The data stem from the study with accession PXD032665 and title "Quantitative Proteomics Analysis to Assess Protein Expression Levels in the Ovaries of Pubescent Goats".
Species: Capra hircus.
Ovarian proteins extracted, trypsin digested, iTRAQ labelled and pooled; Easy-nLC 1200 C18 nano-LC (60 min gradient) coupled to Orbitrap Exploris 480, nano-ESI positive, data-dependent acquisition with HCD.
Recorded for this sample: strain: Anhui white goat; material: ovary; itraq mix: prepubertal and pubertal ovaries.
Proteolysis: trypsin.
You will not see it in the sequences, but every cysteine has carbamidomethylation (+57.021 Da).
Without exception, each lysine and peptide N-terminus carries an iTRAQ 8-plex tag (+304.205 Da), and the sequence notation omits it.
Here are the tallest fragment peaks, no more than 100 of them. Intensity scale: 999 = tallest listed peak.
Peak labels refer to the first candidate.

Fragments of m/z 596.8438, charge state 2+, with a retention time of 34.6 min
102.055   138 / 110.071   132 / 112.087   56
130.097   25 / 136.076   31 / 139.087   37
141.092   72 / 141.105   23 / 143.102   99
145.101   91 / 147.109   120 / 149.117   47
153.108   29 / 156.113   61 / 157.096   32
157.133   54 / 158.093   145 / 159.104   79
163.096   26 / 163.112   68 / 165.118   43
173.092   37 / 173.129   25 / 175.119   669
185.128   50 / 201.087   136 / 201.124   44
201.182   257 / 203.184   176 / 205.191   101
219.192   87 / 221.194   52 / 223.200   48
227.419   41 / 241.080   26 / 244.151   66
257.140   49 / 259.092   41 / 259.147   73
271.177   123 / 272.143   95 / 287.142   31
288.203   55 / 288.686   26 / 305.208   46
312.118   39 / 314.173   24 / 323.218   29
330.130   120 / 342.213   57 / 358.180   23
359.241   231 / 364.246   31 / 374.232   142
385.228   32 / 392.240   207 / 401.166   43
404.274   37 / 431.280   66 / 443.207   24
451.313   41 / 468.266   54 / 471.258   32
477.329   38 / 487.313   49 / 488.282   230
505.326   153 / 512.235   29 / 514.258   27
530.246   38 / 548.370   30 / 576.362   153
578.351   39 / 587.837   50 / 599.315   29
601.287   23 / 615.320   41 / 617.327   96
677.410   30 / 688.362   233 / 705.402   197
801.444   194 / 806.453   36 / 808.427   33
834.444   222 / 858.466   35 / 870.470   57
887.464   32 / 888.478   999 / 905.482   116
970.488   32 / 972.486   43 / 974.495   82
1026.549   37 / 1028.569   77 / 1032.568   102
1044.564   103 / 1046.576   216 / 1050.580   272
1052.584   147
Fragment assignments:
  102.055 immonium E
  112.087 immonium R-NH3
  158.093 y1-NH3
  175.119 y1
  271.177 y2-NH3
  288.203 y2
  312.118 internal-AEE-H2O
  314.173 internal-LAE
  330.130 internal-AEE
  342.213 y3-NH3
  359.241 y3
  364.246 a1
  392.240 b1
  401.166 internal-AEEA
  471.258 y4-NH3
  477.329 a2
  487.313 b2-H2O
  488.282 y4
  505.326 b2
  548.370 a3
  576.362 b3
  587.837 p-H2O++
  599.315 y5-H2O
  617.327 y5
  677.410 a4
  688.362 y6
  705.402 b4
  801.444 y7
  806.453 a5
  834.444 b5
  887.464 b6-H2O
  905.482 b6
Candidates:
1. SLAEEALR (0.99)
Modifications: only the fixed ones
Mass error: -3.0 ppm
Bonds covered: 7 of 7
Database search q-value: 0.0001